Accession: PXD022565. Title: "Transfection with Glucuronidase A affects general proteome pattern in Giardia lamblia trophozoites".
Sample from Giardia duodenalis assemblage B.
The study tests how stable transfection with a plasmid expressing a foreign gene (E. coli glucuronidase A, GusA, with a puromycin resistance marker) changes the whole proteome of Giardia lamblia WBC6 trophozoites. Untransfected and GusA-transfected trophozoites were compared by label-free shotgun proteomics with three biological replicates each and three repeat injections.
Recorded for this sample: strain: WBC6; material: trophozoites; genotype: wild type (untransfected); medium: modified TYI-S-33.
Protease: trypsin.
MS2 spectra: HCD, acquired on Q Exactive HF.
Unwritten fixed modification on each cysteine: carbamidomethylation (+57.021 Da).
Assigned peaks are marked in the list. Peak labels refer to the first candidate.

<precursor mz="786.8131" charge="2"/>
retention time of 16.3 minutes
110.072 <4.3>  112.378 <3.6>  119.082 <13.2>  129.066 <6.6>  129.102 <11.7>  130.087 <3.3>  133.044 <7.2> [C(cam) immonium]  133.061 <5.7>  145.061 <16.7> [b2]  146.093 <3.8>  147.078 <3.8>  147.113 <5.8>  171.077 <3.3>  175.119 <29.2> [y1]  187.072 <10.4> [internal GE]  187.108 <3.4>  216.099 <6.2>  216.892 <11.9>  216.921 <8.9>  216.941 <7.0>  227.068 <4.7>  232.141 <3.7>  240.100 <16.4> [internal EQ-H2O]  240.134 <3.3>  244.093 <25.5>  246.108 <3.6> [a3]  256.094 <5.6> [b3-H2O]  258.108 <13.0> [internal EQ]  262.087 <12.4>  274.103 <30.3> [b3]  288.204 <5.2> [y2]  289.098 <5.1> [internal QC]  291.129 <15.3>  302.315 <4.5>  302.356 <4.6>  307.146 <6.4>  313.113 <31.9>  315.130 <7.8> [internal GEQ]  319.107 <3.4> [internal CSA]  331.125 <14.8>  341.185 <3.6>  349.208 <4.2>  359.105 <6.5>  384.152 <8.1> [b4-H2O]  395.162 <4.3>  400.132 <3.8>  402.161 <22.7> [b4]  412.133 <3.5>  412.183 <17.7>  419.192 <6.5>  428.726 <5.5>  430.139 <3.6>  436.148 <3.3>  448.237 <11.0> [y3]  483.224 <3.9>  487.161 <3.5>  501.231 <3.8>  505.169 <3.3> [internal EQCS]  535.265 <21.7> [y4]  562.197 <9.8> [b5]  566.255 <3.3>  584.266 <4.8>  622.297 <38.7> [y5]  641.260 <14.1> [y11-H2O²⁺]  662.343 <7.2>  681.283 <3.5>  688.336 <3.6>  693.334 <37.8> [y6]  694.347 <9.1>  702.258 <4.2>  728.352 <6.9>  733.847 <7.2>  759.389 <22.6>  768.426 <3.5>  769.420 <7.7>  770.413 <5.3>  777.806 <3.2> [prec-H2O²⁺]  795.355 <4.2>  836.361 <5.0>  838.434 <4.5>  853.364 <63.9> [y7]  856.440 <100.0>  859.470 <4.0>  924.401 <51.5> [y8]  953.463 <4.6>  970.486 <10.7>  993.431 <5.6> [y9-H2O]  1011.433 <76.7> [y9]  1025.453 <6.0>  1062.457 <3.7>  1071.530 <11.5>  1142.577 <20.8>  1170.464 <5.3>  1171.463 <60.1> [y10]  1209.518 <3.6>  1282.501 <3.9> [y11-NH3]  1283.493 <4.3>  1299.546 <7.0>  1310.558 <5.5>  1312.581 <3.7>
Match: SGEQCSACASSCLR
Confidence in the match: high
Modified residues: only the fixed ones
Molecular formula: C57H97N21O25S3
Precursor error: -0.6 ppm
Intensity explained: 50%
Backbone bonds with an ion: 12 of 13
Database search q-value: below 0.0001
Neutral mass: 1571.612 Da
Residues whose order the peaks leave open: S1-G2
Likely also present: DQSVATNPPPSETTK/2 at m/z 786.38, with y1 at 147.11; b2 at 244.09; b3 at 331.13; y3 at 349.21; b5 at 501.23; y7 at 759.39; y8 at 856.44; y9 at 970.49; y10 at 1071.53